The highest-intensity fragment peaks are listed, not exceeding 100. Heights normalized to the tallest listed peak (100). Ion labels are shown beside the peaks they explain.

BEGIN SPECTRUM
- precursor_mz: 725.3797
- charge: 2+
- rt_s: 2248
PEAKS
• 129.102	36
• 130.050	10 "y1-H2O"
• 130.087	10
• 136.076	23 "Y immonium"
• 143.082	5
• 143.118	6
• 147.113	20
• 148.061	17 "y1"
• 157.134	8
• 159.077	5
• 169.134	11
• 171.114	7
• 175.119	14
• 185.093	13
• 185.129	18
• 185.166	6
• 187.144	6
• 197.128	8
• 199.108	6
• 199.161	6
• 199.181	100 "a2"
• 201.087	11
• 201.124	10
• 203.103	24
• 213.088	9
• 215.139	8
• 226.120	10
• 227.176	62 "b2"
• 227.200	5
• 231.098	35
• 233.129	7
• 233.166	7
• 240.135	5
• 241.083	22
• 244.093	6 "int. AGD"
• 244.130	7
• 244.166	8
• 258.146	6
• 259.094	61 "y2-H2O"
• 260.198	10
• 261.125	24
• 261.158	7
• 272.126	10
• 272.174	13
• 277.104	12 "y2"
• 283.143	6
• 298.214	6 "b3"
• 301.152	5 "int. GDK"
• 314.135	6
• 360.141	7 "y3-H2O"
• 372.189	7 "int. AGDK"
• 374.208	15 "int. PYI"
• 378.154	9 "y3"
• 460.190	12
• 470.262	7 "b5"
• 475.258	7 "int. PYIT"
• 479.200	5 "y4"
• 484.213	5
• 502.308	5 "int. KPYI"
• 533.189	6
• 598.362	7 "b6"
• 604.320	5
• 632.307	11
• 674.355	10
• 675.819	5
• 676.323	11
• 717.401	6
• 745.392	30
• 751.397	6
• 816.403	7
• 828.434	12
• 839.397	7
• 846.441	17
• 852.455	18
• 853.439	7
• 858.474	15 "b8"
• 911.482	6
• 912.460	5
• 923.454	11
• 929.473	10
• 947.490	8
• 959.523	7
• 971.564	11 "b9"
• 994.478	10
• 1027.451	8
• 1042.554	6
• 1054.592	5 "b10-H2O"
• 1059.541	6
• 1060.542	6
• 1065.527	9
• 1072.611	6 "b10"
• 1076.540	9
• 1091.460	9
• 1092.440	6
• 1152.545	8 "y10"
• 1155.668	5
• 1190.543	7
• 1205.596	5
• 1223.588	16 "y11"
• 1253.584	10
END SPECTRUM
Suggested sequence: ILAGDKPYITTEE
Confidence: very strong
Modified residues: none | Formula: C65H104N14O23 | Calculated monoisotopic mass: 1448.7399 Da | Mass error: +3.4 ppm | Share of listed intensity explained: 37% | Cleavages seen: 9 of 12 | Measured neutral mass: 1448.745 Da

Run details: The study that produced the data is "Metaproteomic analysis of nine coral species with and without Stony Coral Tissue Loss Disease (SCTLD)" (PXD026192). Enzymatic digestion was performed using trypsin. MS instrument: Orbitrap Fusion Lumos.